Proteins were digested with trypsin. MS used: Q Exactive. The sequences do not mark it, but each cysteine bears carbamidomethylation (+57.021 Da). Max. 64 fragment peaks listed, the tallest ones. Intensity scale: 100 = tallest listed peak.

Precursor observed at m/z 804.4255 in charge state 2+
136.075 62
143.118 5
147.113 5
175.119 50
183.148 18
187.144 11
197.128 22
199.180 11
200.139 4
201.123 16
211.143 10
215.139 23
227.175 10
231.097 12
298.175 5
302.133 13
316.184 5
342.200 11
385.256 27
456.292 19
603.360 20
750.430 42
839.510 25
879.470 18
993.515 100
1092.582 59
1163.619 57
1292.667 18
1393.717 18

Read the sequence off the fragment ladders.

The precursor, m/z 804.4255 with charge state 2+, has neutral mass 1606.836 Da.

y series | from C-terminus | start H2O + H+ (19.018):
y1 175.119: +156.101 = R
y3 385.256: +210.137 = a gap that may be L/I + P (this step gives no order)
y4 456.292: +71.036 = A
y5 603.360: +147.068 = F
y6 750.430: +147.070 = F
y7 879.470: +129.040 = E
y8 993.515: +114.045 = N
y9 1092.582: +99.067 = V
y10 1163.619: +71.037 = A
y11 1292.667: +129.048 = E
y12 1393.717: +101.050 = T
Going from the last y ion to the whole peptide (MH+): 214.13 = a gap that may be L/I + T (this step gives no order)

Start at 1.007 (a proton) and follow the b series from the N-terminus:
b2 215.139: +214.132 = a gap that may be L/I + T (this step gives no order)
b3 316.184: +101.045 = T

Result: (214.132 Da)TEAVNEFFA(210.137 Da)R, incomplete where a mass is shown.

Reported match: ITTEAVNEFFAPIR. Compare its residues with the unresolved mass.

214.132 Da is IT, whose residues add up to 214.132.
210.137 Da is PI, whose residues add up to 210.137.
Calculated mass 1606.836 Da; observed 1606.836 Da.

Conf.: firm
Peaks accounted for:
  175.12 y1
  385.26 y3
  456.29 y4
  603.36 y5
  750.43 y6
  879.47 y7
  993.52 y8
  1092.58 y9
  1163.62 y10
  1292.67 y11
  1393.72 y12
  215.14 b2
  316.18 b3
  197.13 b2-H2O
  298.18 b3-H2O
  187.14 a2
  183.15 internal PI-CO
  211.14 internal PI
  231.10 internal TE
  302.13 internal TEA